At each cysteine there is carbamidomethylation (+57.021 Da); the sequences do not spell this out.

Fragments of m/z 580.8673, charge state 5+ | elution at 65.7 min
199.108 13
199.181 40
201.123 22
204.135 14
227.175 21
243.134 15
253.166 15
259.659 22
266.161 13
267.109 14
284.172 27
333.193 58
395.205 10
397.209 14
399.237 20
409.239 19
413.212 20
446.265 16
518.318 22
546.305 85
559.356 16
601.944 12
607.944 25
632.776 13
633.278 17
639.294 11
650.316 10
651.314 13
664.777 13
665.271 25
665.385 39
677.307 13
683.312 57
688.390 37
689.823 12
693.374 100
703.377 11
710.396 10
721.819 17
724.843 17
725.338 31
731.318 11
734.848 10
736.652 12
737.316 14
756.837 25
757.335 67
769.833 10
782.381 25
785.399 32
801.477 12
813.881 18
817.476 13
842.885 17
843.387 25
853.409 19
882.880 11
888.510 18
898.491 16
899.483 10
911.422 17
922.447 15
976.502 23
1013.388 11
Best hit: LREFFCPEHSECICHICLVEHK 99%
PTMs: only the fixed ones
Theoretical neutral mass: 2899.3026 Da
Explained intensity: 37%
Protein's organism: Homo sapiens
Neutral mass: 2899.300 Da
Order not shown by the fragments: L1-E3, P7-E8, S10-E11, C12-H15, C17-V19, H21-K22
Peaks accounted for: 284.172 is y2, 413.212 is y3, 785.399 is y6, 898.491 is y7, 734.848 is y11^2, 842.885 is y13^2, 911.422 is y14^2, 607.944 is y14^3, 683.312 is y16^3, 736.652 is y17^3, 399.237 is b3, 546.305 is b4, 693.374 is b5, 853.409 is b6, 266.161 is y2-H2O, 395.205 is y3-H2O, 253.166 is b2-NH3, 843.387 is y13^2 M+1

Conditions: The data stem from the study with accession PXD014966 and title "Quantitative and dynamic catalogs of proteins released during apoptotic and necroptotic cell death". organism=Homo sapiens. The sample: time: 7 h; method: label-free. Peptides were produced with trypsin as the protease. These are HCD spectra.